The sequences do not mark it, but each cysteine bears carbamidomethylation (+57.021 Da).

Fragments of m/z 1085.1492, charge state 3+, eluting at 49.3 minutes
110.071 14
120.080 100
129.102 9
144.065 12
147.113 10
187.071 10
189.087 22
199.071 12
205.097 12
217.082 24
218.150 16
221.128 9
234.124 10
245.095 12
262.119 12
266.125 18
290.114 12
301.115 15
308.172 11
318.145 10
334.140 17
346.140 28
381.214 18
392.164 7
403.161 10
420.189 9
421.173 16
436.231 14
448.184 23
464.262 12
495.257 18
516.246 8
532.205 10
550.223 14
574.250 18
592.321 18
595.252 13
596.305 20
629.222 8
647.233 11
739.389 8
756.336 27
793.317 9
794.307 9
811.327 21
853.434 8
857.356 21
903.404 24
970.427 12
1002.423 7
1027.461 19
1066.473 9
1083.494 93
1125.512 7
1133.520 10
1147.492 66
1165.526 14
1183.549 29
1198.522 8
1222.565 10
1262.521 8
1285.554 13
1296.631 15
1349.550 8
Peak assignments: 147.113 y1 | 218.150 y2 | 381.214 y3 | 495.257 y4 | 596.305 y5 | 756.336 y6 | 903.404 y7 | 1147.492 y9 | 574.250 y9 2+ | 1262.521 y10 | 1349.550 y11 | 1002.423 y16 2+ | 1165.526 y20 2+ | 217.082 b2 | 421.173 b4 | 811.327 b7 | 129.102 y1-H2O | 1083.494 y9-CH4SO | 1198.522 y10-CH4SO | 1285.554 y11-CH4SO | 970.427 y16-CH4SO 2+ | 1133.520 y20-CH4SO 2+ | 199.071 b2-H2O | 346.140 b3-H2O | 403.161 b4-H2O | 532.205 b5-H2O | 647.233 b6-NH3 | 793.317 b7-H2O | 794.307 b7-NH3 | 189.087 a2 | 187.071 int(GE) | 205.097 int(FG) | 234.124 int(NF-CO) | 245.095 int(PM[+15.9949]) | 262.119 int(NF) | 266.125 int(HQ) | 301.115 int(GEN) | 308.172 int(GIH) | 334.140 int(FGE) | 392.164 int(PM[+15.9949]F) | 436.231 int(GIHQ) | 448.184 int(FGEN) | 110.071 immonium H | 120.080 immonium F
Leading candidate: DTFGENFIGVGIHQFNQSDPM[+15.9949]FCTNYAK (secure)
Modified residues: oxidation on M21
Chemical formula: C144H205N37O46S2
Monoisotopic mass: 3252.4281 Da
Order taken from the database: D1-T2, F3-G4, E5-F7, G9-I12, H13-Q17, P20-M21

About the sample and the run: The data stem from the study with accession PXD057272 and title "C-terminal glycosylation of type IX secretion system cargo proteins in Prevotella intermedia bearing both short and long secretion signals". Sample source (organism): Prevotella intermedia ATCC 25611 = DSM 20706. Experimental condition: strain: ATCC 25611; medium: brain-heart infusion and tryptic soy broth with hemin, vitamin K and cysteine; time: 24 h growth. Protein digestion was performed with trypsin. MS instrument: Orbitrap Fusion Lumos.